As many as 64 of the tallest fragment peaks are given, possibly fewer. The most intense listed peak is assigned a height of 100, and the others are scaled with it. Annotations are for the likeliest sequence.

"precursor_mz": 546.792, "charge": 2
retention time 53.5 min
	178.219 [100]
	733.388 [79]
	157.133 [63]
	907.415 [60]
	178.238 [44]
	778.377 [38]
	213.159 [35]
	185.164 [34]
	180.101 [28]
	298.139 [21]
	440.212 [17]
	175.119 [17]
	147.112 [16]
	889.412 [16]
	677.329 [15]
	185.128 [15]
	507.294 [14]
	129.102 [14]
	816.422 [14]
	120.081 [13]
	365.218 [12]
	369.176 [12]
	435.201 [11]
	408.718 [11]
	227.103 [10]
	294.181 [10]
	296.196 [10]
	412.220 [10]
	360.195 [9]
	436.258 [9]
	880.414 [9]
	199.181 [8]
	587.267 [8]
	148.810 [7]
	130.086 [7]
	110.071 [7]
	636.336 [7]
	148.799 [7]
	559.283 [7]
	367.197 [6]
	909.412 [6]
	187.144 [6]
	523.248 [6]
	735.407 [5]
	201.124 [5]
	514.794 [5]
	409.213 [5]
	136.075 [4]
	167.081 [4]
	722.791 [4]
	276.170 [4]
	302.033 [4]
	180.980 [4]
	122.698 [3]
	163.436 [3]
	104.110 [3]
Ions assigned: 147.112 (y(1) +K); 294.181 (y(2) +F); 365.218 (y(3) +A); 436.258 (y(4) +A); 507.294 (y(5) +A); 636.336 (y(6) +E); 733.388 (y(7) +P); 367.197 (y(7)++); 880.414 (y(8) +M(ox)); 213.159 (b(2) +VL); 360.195 (b(3) +M(ox)); 129.102 (y(1)-H2O); 130.086 (y(1)-NH3); 276.170 (y(2)-H2O); 816.422 (y(8)-CH4SO); 296.196 (b(3)-CH4SO); 735.407 (b(8)-CH4SO); 185.164 (a(2)); 514.794 (precursor-CH4SO++); 298.139 (PEA internal); 369.176 (PEAA internal); 440.212 (PEAAA internal); 120.081 (F immonium)
Top hit: VLM(ox)PEAAAFK [confident, 99%]
Elemental formula: C50H81N11O14S
Explained intensity: 40%
Backbone bonds with an ion: 8 of 9
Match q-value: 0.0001
Likely also present: AIETELMER/2 at m/z 546.27, with 175.119 (y(1)); 185.128 (b(2)); 435.201 (y(3)); 677.329 (y(5)); 778.377 (y(6)); 907.415 (y(7))

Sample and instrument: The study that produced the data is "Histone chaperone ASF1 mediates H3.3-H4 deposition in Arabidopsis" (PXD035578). Material from Arabidopsis thaliana was analysed. Sample conditions: strain: Col-0; method: IP-MS, 140 min gradient, Orbitrap. The digest was prepared with trypsin. Note that fragmentation was by HCD.